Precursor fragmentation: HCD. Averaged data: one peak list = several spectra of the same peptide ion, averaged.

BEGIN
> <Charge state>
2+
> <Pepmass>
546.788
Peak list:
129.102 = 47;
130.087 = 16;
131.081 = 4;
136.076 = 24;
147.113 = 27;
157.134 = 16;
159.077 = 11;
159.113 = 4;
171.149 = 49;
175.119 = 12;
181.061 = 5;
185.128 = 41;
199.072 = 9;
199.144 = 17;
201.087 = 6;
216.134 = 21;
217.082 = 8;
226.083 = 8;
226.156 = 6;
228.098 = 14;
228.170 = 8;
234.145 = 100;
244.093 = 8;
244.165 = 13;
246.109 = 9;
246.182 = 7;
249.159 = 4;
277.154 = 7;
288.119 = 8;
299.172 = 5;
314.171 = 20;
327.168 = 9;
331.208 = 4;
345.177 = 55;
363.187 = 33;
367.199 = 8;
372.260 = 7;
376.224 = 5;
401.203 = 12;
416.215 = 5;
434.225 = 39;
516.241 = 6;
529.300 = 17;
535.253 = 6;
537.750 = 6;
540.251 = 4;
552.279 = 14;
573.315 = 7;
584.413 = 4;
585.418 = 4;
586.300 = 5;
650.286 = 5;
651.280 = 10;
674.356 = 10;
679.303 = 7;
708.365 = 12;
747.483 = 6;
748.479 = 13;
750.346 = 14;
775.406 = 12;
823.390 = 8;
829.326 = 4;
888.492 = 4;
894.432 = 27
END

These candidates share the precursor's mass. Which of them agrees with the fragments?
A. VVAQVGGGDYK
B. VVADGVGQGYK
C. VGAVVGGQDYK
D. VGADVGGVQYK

Answer: B

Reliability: 99%
Explained peaks:
| m/z | ion |
|---|---|
| 129.102 | y1-H2O |
| 130.087 | y1-NH3 |
| 136.076 | Y immonium |
| 147.113 | y1 |
| 171.149 | a2 |
| 199.144 | b2 |
| 244.093 | ADG internal |
| 367.199 | y3 |
| 535.253 | y5-NH3 |
| 552.279 | y5 |
| 708.365 | y7 |
| 823.390 | y8 |
| 894.432 | y9 |